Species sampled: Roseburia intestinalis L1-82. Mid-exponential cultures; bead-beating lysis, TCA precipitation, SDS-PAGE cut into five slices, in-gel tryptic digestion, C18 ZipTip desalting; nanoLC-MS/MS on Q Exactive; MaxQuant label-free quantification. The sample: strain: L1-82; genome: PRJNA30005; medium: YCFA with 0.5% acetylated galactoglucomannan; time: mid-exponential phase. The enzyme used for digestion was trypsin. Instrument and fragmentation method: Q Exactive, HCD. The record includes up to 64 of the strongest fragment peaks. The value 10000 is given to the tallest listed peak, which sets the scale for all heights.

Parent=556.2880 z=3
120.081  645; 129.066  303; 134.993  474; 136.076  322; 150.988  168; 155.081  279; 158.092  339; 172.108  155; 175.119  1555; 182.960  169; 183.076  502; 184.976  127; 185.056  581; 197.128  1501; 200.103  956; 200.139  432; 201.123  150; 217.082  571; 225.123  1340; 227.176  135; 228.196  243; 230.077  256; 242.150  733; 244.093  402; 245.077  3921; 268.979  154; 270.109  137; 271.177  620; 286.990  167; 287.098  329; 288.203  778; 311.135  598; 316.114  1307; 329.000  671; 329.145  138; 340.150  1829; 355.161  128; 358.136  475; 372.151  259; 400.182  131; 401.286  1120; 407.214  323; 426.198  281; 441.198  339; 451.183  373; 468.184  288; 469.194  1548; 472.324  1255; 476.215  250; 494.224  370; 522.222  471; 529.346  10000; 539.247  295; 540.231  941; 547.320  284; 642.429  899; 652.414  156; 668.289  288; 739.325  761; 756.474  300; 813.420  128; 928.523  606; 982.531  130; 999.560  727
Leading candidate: [Gln->pyro-Glu]-QLDEAQAGDNIGALLR (prob. 0.99)
Modified residues: cyclisation to pyroglutamate on the N-terminus | Calculated monoisotopic mass: 1665.8322 Da | Precursor mass error: +6.0 ppm | Share of listed intensity explained: 83% | Protein's organism: Roseburia intestinalis | Observed mass: 1665.842 Da | Order not fixed by the main ion series: Q1-L2, G8-D9
Fragment annotation:
- 129.07: int AG
- 158.09: y1-NH3+
- 172.11: int AQ-CO
- 175.12: y1+
- 197.13: a2+
- 200.10: int AQ
- 217.08: int DE-CO
- 225.12: b2+
- 227.18: int LL
- 230.08: int DN
- 242.15: int IGA
- 244.09: int AGD
- 245.08: int DE
- 271.18: y2-NH3+
- 287.10: int GDN
- 288.20: y2+
- 311.14: int EAQ-H2O
- 316.11: int DEA
- 329.15: int EAQ
- 340.15: b3+
- 358.14: int AGDN
- 372.15: int QAGD
- 400.18: int EAQA
- 401.29: y3+
- 441.20: a4+
- 451.18: b4-H2O+
- 469.19: b4+
- 472.32: y4+
- 522.22: b5-H2O+
- 529.35: y5+
- 540.23: b5+
- 642.43: y6+
- 668.29: b6+
- 739.33: b7+
- 756.47: y7+
- 928.52: y9+
- 982.53: y10-NH3+
- 999.56: y10+